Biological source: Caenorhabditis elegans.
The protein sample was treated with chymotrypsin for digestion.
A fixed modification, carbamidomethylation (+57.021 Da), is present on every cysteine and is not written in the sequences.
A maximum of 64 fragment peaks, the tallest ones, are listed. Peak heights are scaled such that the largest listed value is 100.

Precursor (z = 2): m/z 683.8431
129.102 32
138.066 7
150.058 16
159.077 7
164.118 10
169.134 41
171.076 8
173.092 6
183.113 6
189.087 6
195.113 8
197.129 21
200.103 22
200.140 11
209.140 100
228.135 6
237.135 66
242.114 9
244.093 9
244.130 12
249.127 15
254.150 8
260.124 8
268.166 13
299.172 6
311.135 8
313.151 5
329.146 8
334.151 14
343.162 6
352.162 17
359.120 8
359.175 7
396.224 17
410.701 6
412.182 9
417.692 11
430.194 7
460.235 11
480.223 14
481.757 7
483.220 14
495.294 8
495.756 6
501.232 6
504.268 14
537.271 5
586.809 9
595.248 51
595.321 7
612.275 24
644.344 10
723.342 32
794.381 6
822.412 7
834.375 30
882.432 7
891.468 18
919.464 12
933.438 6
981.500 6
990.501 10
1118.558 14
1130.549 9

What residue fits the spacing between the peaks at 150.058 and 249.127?
The interval measures 99.069 and matches valine (V), residue mass 99.068.

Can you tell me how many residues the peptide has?
12 residues.

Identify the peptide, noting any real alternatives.
HVDQDKPVAQVM
Probability correct: 99%

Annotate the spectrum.
150.058 = y1; 169.134 = int(PV-28); 197.129 = int(PV); 200.103 = int(AQ); 200.140 = int(QV-28); 209.140 = a2; 228.135 = int(QV); 237.135 = b2; 244.093 = int(DQ); 244.130 = int(DK); 249.127 = y2; 268.166 = int(PVA); 299.172 = int(VAQ); 334.151 = b3-18; 343.162 = int(VDQ); 352.162 = b3; 359.120 = int(DQD); 359.175 = y3-18; 396.224 = int(PVAQ); 410.701 = b7^2+; 460.235 = b8^2+; 480.223 = b4; 495.294 = int(PVAQV); 495.756 = b9^2+; 595.248 = b5; 644.344 = y6; 723.342 = b6; 891.468 = a8; 919.464 = b8; 990.501 = b9; 1118.558 = b10; 1130.549 = y10

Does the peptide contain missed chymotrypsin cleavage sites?
Missed sites: 0.